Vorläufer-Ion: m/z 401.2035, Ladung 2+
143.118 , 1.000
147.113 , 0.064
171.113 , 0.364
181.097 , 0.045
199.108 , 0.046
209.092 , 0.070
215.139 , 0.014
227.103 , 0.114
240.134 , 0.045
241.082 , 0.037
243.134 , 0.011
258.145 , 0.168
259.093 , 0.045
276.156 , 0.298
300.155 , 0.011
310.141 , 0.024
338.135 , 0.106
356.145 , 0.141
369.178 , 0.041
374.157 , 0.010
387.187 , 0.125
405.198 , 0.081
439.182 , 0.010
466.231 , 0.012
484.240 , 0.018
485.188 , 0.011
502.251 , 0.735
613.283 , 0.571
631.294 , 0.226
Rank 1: GLEPEEK (near certain, 99%)
Modifications: none
Formula: C34H56N8O14
Error: +1.1 ppm
Intensity explained: 96%
Bonds covered: 5 of 6
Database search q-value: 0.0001
Order not shown by the fragments: G1-L2
Annotation:
m/z 143.118: a2
m/z 147.113: y1
m/z 171.113: b2
m/z 199.108: int. EP-CO
m/z 209.092: int. EP-H2O
m/z 215.139: int. LE-CO
m/z 227.103: int. EP
m/z 241.082: int. EE-H2O
m/z 243.134: int. LE
m/z 258.145: y2-H2O
m/z 259.093: int. EE
m/z 276.156: y2
m/z 300.155: b3
m/z 338.135: int. EPE-H2O
m/z 356.145: int. EPE
m/z 387.187: y3-H2O
m/z 405.198: y3
m/z 484.240: y4-H2O
m/z 485.188: int. EPEE
m/z 502.251: y4
m/z 613.283: y5-H2O
m/z 631.294: y5

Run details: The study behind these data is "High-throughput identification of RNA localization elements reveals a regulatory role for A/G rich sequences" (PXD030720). The sample originates from Mus musculus. The proteins had been digested by trypsin. Spectrometer: Q Exactive HF. These are deconvoluted peaks, so an ion of higher charge, the precursor included, can appear at its 1+ m/z.